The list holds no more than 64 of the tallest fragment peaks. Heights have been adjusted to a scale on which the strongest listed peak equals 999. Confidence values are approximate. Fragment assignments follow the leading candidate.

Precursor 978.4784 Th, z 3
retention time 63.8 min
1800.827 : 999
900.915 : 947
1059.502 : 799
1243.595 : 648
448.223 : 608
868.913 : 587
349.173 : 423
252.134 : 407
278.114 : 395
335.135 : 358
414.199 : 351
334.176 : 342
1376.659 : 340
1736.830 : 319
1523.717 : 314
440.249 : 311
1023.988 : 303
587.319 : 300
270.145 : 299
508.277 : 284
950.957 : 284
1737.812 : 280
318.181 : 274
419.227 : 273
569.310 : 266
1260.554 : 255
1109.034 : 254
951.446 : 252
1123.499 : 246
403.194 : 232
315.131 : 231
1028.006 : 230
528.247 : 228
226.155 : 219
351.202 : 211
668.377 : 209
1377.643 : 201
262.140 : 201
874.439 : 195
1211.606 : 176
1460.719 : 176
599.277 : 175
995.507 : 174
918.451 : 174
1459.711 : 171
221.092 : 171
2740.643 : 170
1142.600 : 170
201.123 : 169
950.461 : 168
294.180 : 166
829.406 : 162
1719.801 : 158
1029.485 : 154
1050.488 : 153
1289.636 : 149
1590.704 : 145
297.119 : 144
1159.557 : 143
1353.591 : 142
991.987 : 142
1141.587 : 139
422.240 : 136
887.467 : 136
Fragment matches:
| m/z | ion |
|---|---|
| 201.123 | internal-TV |
| 221.092 | internal-GY |
| 252.134 | internal-PAT-H2O |
| 262.140 | y2 |
| 270.145 | internal-PAT |
| 278.114 | internal-YN |
| 318.181 | internal-VAF |
| 334.176 | b3 |
| 335.135 | internal-GYN |
| 349.173 | y3 |
| 419.227 | internal-TVAF |
| 440.249 | internal-PATVA |
| 448.223 | b4 |
| 528.247 | b5-NH3 |
| 587.319 | internal-PATVAF |
| 599.277 | b6-NH3 |
| 868.913 | y16-CH4SO(2+) |
| 887.467 | b9 |
| 900.915 | y16(2+) |
| 918.451 | y17-CH4SO(2+) |
| 950.461 | y17(2+) |
| 950.957 | y17(2+) M+1 |
| 951.446 | y8 |
| 991.987 | b19(2+) |
| 1023.988 | y18(2+) |
| 1050.488 | y19-H2O(2+) |
| 1059.502 | y19(2+) |
| 1109.034 | y20(2+) |
| 1123.499 | y10 |
| 1159.557 | y21(2+) |
| 1243.595 | b23(2+) |
| 1260.554 | y11 |
| 1590.704 | y14 |
| 1736.830 | y16-CH4SO |
| 1800.827 | y16 |
Possible sequences:
1. IGYNPATVAFVPISGWHGDNM(+15.99)LEVSDK, confident
Elemental formula: C132H197N33O41S
Calculated mass: 2932.4065 Da
Error: +2.3 ppm
Explained intensity: 67%
Measured neutral mass: 2932.413 Da

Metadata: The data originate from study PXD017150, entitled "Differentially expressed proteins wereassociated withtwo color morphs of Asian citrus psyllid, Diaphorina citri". Species: Diaphorina citri. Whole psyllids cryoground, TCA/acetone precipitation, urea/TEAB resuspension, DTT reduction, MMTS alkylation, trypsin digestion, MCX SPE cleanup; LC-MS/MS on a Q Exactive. Proteolytic enzyme: trypsin. Acquisition was done on Q Exactive.